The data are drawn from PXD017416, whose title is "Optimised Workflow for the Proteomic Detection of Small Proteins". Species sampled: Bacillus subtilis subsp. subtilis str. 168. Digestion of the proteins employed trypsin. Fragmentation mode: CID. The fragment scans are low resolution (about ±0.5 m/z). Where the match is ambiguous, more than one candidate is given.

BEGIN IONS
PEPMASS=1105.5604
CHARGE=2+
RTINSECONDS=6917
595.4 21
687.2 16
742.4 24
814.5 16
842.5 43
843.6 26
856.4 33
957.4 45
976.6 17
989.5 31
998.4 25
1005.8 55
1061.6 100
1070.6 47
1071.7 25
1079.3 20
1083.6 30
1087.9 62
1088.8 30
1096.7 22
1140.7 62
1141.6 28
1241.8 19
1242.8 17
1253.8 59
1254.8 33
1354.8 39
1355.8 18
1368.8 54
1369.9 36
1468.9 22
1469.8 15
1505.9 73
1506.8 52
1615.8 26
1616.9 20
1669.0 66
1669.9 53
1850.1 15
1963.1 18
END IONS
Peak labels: 595.4: y5, 742.4: y6, 856.4: y7, 1083.6: y9, 1140.7: y10, 1253.8: y11, 1368.8: y12, 1505.9: y13, 1669.0: y14, 1005.8: y19++, 842.5: b9, 957.4: b10, 1070.6: b11, 1241.8: b13, 1354.8: b14, 1468.9: b15, 1615.8: b16, 1850.1: b18, 1963.1: b19, 814.5: a9, 1096.7: precursor-H2O++, 843.6: b9 isotope, 1071.7: b11 isotope, 1141.6: y10 isotope, 1242.8: b13 isotope, 1254.8: y11 isotope, 1355.8: b14 isotope, 1369.9: y12 isotope, 1469.8: b15 isotope, 1506.8: y13 isotope, 1616.9: b16 isotope, 1669.9: y14 isotope
Call: LSGGGAVYHDLGNLNFSFITK
Confidence in the match: 90%
Elemental formula: C101H152N26O30; Intensity explained: 79%; Backbone bonds with an ion: 13 of 20; Protein match: Lipoate-protein ligase LplJ (lplJ, O07608); Residues: 70-90; Taxon: Bacillus subtilis; Neutral mass: 2209.106 Da